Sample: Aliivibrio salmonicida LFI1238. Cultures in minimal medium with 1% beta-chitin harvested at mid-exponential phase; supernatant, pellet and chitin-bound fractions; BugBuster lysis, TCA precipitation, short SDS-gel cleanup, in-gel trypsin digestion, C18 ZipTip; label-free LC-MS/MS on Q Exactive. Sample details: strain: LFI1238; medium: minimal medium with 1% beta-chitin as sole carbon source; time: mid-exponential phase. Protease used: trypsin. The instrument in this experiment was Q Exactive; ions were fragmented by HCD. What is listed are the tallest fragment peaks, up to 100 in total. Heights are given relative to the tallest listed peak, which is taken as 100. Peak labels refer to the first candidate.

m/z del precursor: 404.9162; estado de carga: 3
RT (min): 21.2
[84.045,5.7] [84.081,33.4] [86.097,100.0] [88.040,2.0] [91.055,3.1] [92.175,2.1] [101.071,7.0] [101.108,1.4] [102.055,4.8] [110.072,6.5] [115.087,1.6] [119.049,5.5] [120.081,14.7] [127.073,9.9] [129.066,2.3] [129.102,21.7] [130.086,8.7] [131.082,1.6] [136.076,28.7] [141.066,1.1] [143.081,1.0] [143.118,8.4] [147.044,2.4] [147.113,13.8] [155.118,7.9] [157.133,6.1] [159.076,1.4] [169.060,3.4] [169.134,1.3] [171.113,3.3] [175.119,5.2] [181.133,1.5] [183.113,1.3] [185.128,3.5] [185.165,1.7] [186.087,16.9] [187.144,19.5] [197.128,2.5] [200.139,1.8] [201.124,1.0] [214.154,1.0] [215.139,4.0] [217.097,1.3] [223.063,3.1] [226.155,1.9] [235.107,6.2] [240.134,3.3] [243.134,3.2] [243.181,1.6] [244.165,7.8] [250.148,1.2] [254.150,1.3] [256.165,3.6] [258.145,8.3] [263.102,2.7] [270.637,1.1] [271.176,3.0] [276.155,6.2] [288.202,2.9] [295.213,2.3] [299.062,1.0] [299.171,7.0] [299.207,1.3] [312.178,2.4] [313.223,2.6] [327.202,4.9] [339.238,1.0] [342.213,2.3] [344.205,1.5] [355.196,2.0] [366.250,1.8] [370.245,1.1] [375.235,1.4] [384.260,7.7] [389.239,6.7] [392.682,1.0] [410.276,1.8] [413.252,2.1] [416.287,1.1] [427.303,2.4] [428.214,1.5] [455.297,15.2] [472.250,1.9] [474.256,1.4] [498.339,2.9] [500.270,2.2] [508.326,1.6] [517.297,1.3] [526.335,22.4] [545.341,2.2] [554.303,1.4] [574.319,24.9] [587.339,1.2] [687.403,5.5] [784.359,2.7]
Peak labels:
147.11 → y1 +K
276.16 → y2 +E
389.24 → y3 +I
517.30 → y4 +Q
574.32 → y5 +G
687.40 → y6 +L
344.21 → y6 2+
200.14 → b2 +KA
313.22 → b3 +L
384.26 → b4 +A
455.30 → b5 +A
526.34 → b6 +A
129.10 → y1-H2O
130.09 → y1-NH3
258.15 → y2-H2O
500.27 → y4-NH3
250.15 → y4-H2O 2+
183.11 → b2-NH3
295.21 → b3-H2O
366.25 → b4-H2O
508.33 → b6-H2O
101.11 → a1
427.30 → a5
498.34 → a6
115.09 → int AA-CO
143.08 → int AA
143.12 → int LG-CO
157.13 → int AL-CO
171.11 → int LG
185.13 → int AL
186.09 → int GQ
215.14 → int IE-CO
243.13 → int IE
256.17 → int ALA
299.17 → int LGQ
327.20 → int ALAA
428.21 → int GQIE
84.05 → E-H2O immonium
84.08 → K-NH3 immonium
86.10 → L/I immonium
101.07 → Q immonium
102.06 → E immonium
Assignment: KALAAALGQIEK
P(correct): 0.99
PTMs: none
Mass error: +2.5 ppm
Measured neutral mass: 1211.727 Da